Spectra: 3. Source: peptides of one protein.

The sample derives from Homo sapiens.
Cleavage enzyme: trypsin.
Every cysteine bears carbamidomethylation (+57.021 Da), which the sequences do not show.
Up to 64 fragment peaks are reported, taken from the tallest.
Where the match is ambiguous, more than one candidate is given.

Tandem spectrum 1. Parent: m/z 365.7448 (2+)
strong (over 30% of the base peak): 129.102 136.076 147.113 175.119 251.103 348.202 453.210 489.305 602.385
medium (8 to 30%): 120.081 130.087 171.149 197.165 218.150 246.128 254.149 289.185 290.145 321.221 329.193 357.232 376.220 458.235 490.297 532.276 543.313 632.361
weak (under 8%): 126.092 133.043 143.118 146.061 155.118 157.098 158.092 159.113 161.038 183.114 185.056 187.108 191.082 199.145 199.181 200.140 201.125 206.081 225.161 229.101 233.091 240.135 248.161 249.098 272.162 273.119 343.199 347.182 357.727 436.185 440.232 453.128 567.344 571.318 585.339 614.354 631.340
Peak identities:
147.113  y1 +K
218.150  y2 +A
289.185  y3 +A
376.220  y4 +S
489.305  y5 +L
602.385  y6 +L
129.102  y1-H2O
130.087  y1-NH3
200.140  y2-H2O
201.125  y2-NH3
272.162  y3-NH3
225.161  b2-NH3
567.344  b6-NH3
357.232  precursor-NH3++
343.199  LSAA internal
Likeliest peptide: KLLSAAK - firm, 99%

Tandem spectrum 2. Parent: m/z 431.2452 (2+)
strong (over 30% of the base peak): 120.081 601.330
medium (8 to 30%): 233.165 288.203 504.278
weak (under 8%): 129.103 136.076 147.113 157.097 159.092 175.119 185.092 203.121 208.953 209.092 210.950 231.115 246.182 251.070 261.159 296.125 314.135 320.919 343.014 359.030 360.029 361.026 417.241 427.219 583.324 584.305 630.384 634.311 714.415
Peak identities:
175.119  y1 +R
288.203  y2 +L
417.241  y3 +E
504.278  y4 +S
601.330  y5 +P
714.415  y6 +L
261.159  b2 +FL
583.324  y5-H2O
584.305  y5-NH3
233.165  a2
157.097  PS-CO internal
185.092  PS internal
296.125  PSE-H2O internal
314.135  PSE internal
427.219  LPSE internal
120.081  Imm-F
Likeliest peptide: FLPSELR - firm, 99%

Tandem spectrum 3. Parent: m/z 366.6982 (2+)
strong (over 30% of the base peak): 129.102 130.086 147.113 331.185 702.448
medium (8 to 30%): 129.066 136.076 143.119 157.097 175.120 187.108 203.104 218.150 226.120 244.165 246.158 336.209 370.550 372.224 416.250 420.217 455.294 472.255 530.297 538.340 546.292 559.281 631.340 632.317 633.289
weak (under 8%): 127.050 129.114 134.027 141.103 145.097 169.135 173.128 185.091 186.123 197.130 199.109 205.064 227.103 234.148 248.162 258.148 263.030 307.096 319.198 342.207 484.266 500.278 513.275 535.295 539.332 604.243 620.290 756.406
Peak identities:
147.113  y1 +K
218.150  y2 +A
319.198  y3 +T
416.250  y4 +P
530.297  y5 +N
631.340  y6 +T
203.104  b2 +TT
129.102  y1-H2O
130.086  y1-NH3
185.091  b2-H2O
Likeliest peptide: TTNPTAK - firm, 99%

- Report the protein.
  Talin-1 (TLN1, Q9Y490).